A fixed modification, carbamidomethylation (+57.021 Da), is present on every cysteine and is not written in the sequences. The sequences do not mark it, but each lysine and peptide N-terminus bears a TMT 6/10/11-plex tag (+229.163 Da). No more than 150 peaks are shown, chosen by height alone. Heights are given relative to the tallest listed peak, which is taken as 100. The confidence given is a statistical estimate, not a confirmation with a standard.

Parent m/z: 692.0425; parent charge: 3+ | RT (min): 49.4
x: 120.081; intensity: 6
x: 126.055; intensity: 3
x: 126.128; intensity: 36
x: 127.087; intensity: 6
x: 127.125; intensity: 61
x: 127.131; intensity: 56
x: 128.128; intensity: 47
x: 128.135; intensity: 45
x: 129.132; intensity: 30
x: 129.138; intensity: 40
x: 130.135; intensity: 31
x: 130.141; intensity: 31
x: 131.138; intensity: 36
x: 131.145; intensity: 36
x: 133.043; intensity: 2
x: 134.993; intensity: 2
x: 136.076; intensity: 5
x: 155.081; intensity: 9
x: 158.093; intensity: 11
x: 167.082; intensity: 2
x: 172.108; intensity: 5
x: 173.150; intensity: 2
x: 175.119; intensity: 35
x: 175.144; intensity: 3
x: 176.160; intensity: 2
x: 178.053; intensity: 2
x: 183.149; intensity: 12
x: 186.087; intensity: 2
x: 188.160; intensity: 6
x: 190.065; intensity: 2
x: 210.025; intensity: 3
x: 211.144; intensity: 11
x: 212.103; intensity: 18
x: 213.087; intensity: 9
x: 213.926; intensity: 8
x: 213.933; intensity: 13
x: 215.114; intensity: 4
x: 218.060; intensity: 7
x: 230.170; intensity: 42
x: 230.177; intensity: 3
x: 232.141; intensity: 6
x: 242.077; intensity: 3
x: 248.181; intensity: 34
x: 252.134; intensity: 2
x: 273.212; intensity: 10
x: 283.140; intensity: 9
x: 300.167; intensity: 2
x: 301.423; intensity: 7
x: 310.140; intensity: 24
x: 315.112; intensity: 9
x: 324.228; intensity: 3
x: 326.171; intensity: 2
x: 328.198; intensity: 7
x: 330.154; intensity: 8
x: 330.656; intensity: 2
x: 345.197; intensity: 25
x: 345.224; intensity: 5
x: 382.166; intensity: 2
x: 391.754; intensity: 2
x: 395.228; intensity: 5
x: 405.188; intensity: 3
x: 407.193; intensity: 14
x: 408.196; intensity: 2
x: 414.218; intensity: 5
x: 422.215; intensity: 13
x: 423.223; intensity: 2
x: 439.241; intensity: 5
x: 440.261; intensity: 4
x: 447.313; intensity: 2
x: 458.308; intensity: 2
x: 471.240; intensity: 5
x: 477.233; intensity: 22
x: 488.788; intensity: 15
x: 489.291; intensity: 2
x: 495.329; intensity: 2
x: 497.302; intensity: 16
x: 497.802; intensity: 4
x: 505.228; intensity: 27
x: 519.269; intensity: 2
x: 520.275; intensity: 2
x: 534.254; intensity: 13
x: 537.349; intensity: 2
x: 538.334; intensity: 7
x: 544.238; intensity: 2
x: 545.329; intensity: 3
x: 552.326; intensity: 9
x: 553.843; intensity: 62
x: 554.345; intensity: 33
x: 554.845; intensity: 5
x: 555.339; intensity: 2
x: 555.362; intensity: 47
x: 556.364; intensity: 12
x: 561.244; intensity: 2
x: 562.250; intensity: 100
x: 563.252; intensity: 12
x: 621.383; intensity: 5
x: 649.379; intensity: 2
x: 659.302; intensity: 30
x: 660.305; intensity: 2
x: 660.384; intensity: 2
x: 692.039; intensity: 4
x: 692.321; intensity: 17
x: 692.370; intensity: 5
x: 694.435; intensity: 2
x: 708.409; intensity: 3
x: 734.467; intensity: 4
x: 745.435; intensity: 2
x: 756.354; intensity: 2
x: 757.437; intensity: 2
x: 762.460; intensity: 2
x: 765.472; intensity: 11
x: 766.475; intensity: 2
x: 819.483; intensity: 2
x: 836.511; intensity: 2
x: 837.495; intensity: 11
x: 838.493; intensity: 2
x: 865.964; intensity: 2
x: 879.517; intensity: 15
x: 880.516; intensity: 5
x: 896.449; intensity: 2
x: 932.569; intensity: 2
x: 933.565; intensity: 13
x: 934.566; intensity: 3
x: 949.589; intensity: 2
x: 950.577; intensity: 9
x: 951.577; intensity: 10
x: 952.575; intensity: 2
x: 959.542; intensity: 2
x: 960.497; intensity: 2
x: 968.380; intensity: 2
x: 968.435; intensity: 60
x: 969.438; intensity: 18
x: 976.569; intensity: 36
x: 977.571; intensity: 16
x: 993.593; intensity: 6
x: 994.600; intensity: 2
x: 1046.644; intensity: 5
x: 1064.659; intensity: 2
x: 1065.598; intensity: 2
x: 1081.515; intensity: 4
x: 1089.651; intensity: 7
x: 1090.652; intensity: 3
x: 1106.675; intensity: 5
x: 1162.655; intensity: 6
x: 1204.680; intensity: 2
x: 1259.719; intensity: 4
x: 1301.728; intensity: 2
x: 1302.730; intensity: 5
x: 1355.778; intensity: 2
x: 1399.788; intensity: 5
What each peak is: 175.119 (y1), 232.141 (y2), 345.224 (y3), 458.308 (y4), 555.362 (y5), 391.754 (y7 2+), 993.593 (y9), 497.302 (y9 2+), 1106.675 (y10), 553.843 (y10 2+), 708.409 (y13 2+), 345.197 (b1), 505.228 (b2), 562.250 (b3), 659.302 (b4), 756.354 (b5), 968.435 (b7), 1081.515 (b8), 158.093 (y1-NH3), 215.114 (y2-NH3), 328.198 (y3-NH3), 538.334 (y5-NH3), 694.435 (y6-NH3), 765.472 (y7-NH3), 879.517 (y8-NH3), 440.261 (y8-NH3 2+), 976.569 (y9-NH3), 488.788 (y9-NH3 2+), 1089.651 (y10-NH3), 545.329 (y10-NH3 2+), 1204.680 (y11-NH3), 1301.728 (y12-NH3), 544.238 (b3-H2O), 477.233 (a2), 534.254 (a3), 692.039 (parent 3+), 127.087 (int(GP-CO)), 155.081 (int(GP)), 183.149 (int(IP-CO)), 186.087 (int(NA)), 190.065 (int(CG-CO)), 211.144 (int(IP)), 212.103 (int(PN)), 213.087 (int(PD)), 218.060 (int(CG)), 252.134 (int(GPP)), 283.140 (int(PNA)), 310.140 (int(PPD)), 315.112 (int(CGP)), 324.228 (int(PIL)), 326.171 (int(PDI)), 407.193 (int(PPPD)), 423.223 (int(PPDI)), 439.241 (int(PNAR)), 520.275 (int(PPPDI)), 649.379 (int(PNARPI)), 133.043 (imm C(cam)), 230.170 (whole tag), 126.128 (tag reporter), 127.125 (tag reporter), 127.131 (tag reporter), 128.128 (tag reporter), 128.135 (tag reporter), 129.132 (tag reporter), 129.138 (tag reporter), 130.135 (tag reporter), 130.141 (tag reporter), 131.138 (tag reporter), 131.145 (tag reporter), 408.196 (int(PPPD) isotope), 489.291 (y9-NH3 2+ isotope), 497.802 (y9 2+ isotope), 554.345 (y10 2+ isotope), 554.845 (y10 2+ 2nd isotope), 556.364 (y5 isotope), 563.252 (b3 isotope), 660.305 (b4 isotope), 692.370 (parent 3+ isotope), 766.475 (y7-NH3 isotope), 880.516 (y8-NH3 isotope), 969.438 (b7 isotope), 977.571 (y9-NH3 isotope), 994.600 (y9 isotope), 1090.652 (y10-NH3 isotope)
Top hit: DCGPPPDIPNARPILGR
Chance of being right: 99%
Mods: only the fixed ones
Mass error: +3.1 ppm
Bonds covered: 13 of 16
Precursor neutral mass: 2073.106 Da
Peptide ends: one end was not made by the enzyme

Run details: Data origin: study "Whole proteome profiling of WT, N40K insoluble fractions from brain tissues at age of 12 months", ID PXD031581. The sample originates from Mus musculus. Experimental condition: run type: fraction series; material: hippocampus; time: 12 months of age; extract: RIPA-insoluble fraction (8 M urea, 2% SDS); tmt mix: wild type and N40K transgenic; fraction: 34. The peptides result from digestion with trypsin. Measured on Q Exactive HF (HCD).